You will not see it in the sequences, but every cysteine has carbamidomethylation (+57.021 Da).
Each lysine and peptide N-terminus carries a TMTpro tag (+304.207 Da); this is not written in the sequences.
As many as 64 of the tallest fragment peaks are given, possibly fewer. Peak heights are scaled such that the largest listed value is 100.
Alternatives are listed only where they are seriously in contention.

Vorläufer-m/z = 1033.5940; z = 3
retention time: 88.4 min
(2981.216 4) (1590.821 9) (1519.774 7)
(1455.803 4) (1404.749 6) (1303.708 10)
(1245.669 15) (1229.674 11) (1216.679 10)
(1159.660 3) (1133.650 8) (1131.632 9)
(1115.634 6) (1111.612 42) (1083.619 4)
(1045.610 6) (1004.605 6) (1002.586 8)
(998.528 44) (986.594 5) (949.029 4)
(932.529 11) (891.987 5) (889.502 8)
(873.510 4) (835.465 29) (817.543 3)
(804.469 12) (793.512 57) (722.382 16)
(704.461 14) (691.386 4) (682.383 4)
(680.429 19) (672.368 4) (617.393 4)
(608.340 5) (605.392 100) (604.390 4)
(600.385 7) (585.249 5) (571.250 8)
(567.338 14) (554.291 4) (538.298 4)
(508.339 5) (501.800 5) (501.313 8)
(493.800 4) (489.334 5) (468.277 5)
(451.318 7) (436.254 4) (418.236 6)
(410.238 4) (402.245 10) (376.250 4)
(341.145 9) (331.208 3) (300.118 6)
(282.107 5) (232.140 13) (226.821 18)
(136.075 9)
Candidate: AIQQQIENP[Oxidation]LAQQILSGELVPGK
Probability correct: 0.55
Precursor neutral mass: 3097.760 Da
Identified fragments:
376.250 → b1
451.318 → y1
489.334 → b2
508.339 → y2
554.291 → P[Oxidation]LAQQ internal
605.392 → y3
617.393 → b3
704.461 → y4
817.543 → y5
873.510 → b5
986.594 → b6
1115.634 → b7
1229.674 → b8
1455.803 → b10

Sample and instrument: enzyme=trypsin. The mass spectrometer was Orbitrap Fusion Lumos.